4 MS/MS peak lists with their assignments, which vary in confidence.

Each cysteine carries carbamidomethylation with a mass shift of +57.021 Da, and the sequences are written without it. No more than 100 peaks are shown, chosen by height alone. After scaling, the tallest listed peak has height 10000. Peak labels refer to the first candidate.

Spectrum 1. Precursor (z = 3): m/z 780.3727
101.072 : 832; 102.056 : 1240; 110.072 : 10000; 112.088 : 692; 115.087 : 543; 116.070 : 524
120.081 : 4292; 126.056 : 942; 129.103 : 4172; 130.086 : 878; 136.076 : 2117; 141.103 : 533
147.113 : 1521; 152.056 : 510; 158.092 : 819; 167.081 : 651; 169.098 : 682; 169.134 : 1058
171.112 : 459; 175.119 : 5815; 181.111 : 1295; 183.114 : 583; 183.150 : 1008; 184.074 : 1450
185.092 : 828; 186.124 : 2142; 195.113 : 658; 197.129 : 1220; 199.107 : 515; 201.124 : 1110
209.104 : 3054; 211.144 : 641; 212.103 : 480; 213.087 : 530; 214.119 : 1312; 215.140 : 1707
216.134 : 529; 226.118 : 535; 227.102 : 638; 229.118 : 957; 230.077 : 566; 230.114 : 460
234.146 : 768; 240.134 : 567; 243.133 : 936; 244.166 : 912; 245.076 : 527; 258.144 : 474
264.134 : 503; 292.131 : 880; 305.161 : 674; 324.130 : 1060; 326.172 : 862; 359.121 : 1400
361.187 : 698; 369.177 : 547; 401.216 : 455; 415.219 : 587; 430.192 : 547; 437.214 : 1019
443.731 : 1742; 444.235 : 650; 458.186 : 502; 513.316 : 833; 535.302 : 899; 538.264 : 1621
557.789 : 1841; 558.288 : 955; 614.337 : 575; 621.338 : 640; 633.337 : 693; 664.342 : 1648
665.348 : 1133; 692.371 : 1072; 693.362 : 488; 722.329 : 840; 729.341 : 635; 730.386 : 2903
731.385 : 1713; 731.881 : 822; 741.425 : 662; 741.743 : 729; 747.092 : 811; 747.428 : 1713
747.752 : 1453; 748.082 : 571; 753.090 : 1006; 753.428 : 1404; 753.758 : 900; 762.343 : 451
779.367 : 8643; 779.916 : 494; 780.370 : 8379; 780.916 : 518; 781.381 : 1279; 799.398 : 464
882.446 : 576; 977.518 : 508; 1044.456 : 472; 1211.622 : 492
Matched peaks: y(1) +R 175.119, y(6) 633.337, y(7) +P 730.386, b(2) +HA 209.104, b(3) +D 324.130, b(4) +I 437.214, b(6) +LA 621.338, b(7) +A 692.371, b(8)++ +H 415.219, b(9)++ +G 443.731, b(11)++ +LD 557.789, b(12)++ +L 614.337, y(1)-NH3 158.092, y(8)-H3PO4 799.398, a(2) 181.111, immonium H 110.072, immonium R-NH3 112.088, b(9)++ M+1 444.235, b(11)++ M+1 558.288, y(7) M+1 731.385
Candidates, best first:
- HADILAAHGLDLNTS(+79.97)PGSVNTR, 95%

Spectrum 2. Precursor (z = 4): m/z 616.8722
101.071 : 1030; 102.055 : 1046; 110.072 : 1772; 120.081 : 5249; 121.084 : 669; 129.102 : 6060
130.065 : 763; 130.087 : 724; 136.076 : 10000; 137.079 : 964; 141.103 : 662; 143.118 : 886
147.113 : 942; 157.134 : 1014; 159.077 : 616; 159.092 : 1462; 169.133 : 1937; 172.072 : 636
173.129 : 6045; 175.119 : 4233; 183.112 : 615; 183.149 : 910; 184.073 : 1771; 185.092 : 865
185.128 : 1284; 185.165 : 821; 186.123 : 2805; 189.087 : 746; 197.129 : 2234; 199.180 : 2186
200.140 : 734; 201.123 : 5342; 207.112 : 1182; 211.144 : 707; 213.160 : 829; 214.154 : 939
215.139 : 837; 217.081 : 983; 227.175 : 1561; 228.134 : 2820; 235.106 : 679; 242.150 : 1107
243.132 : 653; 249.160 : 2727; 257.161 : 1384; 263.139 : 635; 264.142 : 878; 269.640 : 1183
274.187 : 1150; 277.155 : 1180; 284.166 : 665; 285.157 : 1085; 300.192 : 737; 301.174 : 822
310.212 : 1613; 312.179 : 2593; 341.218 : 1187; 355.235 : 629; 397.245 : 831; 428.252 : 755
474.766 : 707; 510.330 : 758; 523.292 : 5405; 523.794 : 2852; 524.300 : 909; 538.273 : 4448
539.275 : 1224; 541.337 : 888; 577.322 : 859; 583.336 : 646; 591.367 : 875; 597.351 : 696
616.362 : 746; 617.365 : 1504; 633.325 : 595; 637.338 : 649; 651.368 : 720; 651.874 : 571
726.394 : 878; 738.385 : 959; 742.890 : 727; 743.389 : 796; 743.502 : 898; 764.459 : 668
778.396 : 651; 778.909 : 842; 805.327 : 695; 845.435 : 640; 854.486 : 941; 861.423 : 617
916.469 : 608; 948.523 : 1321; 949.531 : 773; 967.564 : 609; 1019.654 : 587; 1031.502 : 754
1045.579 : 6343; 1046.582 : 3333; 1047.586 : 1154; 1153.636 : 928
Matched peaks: y(1) +R 175.119, y(2) +H 312.179, y(4) +PE 538.273, y(4)++ 269.640, y(5) +V 637.338, y(6) +T 738.385, y(8) +PL 948.523, y(8)++ 474.766, y(9) +P 1045.579, y(9)++ 523.292, y(12)++ +AGK 651.368, y(14)++ +LL 764.459, b(2) +SL 201.123, b(3) +V 300.192, b(4) +Q 428.252, b(5) +L 541.337, b(2)-H2O 183.112, a(2) 173.129, internal LAG 242.150, internal AGK 257.161, internal PVL 310.212, internal LVQ 341.218, internal QLI 355.235, internal ISPV 397.245, immonium Q 101.071, immonium E 102.055, immonium H 110.072, y(9)++ M+1 523.794, y(9)++ M+2 524.300, y(4) M+1 539.275, y(12)++ M+1 651.874, y(8) M+1 949.531, y(9) M+1 1046.582, y(9) M+2 1047.586
Candidates, best first:
- SLVQLISPVLLAGKPPLTVPEHR, 99%

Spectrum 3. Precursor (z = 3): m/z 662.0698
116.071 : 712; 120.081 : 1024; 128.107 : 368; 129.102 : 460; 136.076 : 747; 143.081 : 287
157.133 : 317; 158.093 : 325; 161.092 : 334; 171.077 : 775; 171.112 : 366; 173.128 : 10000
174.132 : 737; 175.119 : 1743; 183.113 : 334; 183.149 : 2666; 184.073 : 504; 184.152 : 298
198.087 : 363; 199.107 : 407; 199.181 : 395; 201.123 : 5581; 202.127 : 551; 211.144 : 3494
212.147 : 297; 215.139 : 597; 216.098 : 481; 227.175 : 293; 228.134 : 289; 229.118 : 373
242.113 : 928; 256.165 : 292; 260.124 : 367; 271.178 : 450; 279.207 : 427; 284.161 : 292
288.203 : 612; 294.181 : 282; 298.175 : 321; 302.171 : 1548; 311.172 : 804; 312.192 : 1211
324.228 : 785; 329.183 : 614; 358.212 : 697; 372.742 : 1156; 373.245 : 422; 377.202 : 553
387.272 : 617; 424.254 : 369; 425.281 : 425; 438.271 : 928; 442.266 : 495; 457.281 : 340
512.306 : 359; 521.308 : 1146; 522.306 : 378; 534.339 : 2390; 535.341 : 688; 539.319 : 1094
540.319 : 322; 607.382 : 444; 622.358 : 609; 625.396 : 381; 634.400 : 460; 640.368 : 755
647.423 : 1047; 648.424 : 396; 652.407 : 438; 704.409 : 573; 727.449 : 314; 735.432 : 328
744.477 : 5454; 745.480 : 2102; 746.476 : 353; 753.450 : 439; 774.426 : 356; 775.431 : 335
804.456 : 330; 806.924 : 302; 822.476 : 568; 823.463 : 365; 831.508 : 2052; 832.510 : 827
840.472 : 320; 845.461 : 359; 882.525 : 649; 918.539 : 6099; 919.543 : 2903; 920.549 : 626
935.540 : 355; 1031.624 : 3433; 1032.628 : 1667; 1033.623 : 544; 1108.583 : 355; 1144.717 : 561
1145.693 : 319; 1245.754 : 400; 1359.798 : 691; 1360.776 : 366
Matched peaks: y(1) +R 175.119, y(2) +L 288.203, y(3) +V 387.272, y(4) +F 534.339, y(5) +L 647.423, y(6) +P 744.477, y(6)++ 372.742, y(7) +S 831.508, y(8) +S 918.539, y(9) +L 1031.624, y(10) +L 1144.717, y(11) +T 1245.754, y(12) +N 1359.798, b(2) +SI 201.123, b(3) +T 302.171, b(5) +PL 512.306, b(6) +I 625.396, y(1)-NH3 158.093, y(2)-NH3 271.178, y(6)-NH3 727.449, b(2)-H2O 183.113, b(3)-H2O 284.161, b(6)-H2O 607.382, b(8)-H2O 822.476, b(8)-NH3 823.463, a(2) 173.128, internal TP-CO 171.112, internal PL-CO 183.149, internal NT-H2O 198.087, internal TP 199.107, internal LI-CO 199.181, internal PL 211.144, internal IT 215.139, internal NT 216.098, internal LI 227.175, internal IN 228.134, internal ITP-H2O 294.181, internal SPL 298.175, internal INT-H2O 311.172, internal ITP 312.192, internal PLI 324.228, internal INT 329.183, internal PLF 358.212, internal PLIN 438.271, internal LINT 442.266, internal PLFV 457.281, internal PLINT 539.319, internal PLINTL 652.407, immonium F 120.081, a(2) M+1 174.132, internal PL-CO M+1 184.152, b(2) M+1 202.127, internal PL M+1 212.147, y(6)++ M+1 373.245, y(4) M+1 535.341, internal PLINT M+1 540.319, y(5) M+1 648.424, y(6) M+1 745.480, y(7) M+1 832.510, y(8) M+1 919.543, y(8) M+2 920.549, y(9) M+1 1032.628, y(9) M+2 1033.623
Candidates, best first:
- SITPLINTLLSSPLFVLR, 99%

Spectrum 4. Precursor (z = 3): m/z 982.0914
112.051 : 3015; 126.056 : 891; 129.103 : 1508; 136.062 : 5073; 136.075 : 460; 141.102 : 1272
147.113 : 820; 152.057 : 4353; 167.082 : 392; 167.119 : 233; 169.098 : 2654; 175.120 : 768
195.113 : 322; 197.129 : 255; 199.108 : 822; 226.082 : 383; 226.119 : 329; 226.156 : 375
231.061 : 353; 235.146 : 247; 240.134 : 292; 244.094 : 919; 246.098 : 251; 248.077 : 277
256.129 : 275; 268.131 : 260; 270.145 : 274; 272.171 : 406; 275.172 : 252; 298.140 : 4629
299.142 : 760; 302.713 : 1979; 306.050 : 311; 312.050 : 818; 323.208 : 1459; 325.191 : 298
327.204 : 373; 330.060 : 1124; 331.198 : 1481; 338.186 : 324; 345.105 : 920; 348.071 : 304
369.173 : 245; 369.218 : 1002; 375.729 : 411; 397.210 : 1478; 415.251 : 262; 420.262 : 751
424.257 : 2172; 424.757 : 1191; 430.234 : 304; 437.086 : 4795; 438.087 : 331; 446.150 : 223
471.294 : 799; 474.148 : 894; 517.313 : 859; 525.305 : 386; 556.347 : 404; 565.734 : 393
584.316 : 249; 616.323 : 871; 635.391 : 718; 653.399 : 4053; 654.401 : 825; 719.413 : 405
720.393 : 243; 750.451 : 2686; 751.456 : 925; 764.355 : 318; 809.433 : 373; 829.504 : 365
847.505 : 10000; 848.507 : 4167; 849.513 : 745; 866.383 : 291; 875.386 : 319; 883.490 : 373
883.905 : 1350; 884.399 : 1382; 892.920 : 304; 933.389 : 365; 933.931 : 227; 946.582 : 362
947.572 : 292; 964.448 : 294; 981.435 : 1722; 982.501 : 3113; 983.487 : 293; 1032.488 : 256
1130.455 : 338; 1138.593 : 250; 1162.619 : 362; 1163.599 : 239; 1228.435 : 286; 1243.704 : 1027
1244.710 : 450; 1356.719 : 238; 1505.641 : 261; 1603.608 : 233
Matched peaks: y(1) +K 147.113, y(3) +PS 331.198, y(5) +PK 556.347, y(6) +P 653.399, y(6)++ 327.204, y(7) +P 750.451, y(7)++ 375.729, y(8) +P 847.505, y(8)++ 424.257, y(9) +V 946.582, y(12) +PAE 1243.704, b(2) +DD 231.061, b(3) +N 345.105, b(4) +E 474.148, y(1)-H2O 129.103, y(6)-H2O 635.391, y(8)-H2O++ 415.251, b(15)-H3PO4 1603.608, a(4) 446.150, internal APA 240.134, internal EAP 298.140, internal PPK 323.208, internal PAEV 397.210, internal PPPK 420.262, internal PPPPK 517.313, internal EAP M+1 299.142, y(8)++ M+1 424.757, y(6) M+1 654.401, y(7) M+1 751.456, y(8) M+1 848.507, y(8) M+2 849.513, y(12) M+1 1244.710
Candidates, best first:
- DDNEPS(+79.97)PARSQS(+79.97)GEAPAEVPPPPKPSK, 50%
- DDNEPS(+79.97)PARS(+79.97)QSGEAPAEVPPPPKPSK, 35%

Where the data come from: The sample is from Neurospora crassa. Proteins were digested with trypsin. Spectrometer: Q Exactive.